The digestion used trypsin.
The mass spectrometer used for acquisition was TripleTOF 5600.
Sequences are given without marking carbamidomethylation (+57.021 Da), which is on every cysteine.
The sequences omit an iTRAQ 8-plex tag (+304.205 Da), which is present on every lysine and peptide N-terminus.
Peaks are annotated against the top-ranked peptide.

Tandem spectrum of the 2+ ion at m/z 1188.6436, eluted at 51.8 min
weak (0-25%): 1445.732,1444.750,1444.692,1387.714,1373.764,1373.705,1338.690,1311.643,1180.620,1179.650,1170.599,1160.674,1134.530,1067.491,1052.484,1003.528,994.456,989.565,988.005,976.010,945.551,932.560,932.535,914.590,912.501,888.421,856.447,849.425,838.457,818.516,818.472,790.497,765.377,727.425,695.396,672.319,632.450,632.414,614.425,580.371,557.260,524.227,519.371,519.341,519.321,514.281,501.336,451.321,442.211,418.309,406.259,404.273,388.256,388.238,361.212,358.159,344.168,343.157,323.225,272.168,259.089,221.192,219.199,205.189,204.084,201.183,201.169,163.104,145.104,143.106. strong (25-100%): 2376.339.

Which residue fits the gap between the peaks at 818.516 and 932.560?
The observed gap, 114.044, agrees with the residue mass of asparagine (N), 114.043.

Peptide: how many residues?
A total of 15 residues.

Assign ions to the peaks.
451.32 y(1), 580.37 y(2), 727.43 y(3), 856.45 y(4), 1003.53 y(5), 1387.71 y(9), 1444.75 y(10), 406.26 b(1), 519.34 b(2), 632.41 b(3), 818.52 b(4), 932.56 b(5), 989.57 b(6), 1373.76 b(10), 838.46 y(4)-H2O, 501.34 b(2)-H2O, 614.43 b(3)-H2O, 1179.65 parent-H2O²⁺, 1445.73 y(10)+i

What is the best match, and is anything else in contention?
  TIIWNGPMGVFEFEK (confidence 99%)

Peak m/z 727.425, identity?
The signal at m/z 727.425 corresponds to y(3), namely the last 3 residues (FEK), charge 1+.